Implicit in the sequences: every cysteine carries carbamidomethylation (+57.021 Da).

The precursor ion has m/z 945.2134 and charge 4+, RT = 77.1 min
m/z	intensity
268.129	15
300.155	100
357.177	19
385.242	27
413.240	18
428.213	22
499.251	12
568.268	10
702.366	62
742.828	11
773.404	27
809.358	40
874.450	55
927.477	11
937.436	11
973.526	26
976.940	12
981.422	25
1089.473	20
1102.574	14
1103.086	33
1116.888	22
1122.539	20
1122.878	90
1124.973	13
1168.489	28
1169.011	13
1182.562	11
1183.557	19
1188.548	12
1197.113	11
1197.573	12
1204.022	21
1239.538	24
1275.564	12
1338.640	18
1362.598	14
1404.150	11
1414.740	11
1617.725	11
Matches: {"VEAIPNCKSEEETSPLVTHQNPSGSLVTAPELESK": "about even"}
Measured neutral mass: 3776.824 Da
Annotated peaks: 702.37 y(6)+ | 773.40 y(7)+ | 874.45 y(8)+ | 973.53 y(9)+ | 1414.74 y(14)+ | 1102.57 y(21)++ | 1122.54 y(31)+++ | 300.16 b(3)+ | 413.24 b(4)+ | 1182.56 b(21)++ | 385.24 a(4)+ | 1103.09 y(21)++ iso1

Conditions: Origin (species): Cricetulus griseus. Sample details: strain: CHO-K1 (monoclonal antibody producing); material: cells; medium: SFM-II; treatment: 37 °C (no shift). The protease used was trypsin. The instrument was Orbitrap Eclipse, and the fragmentation method was HCD.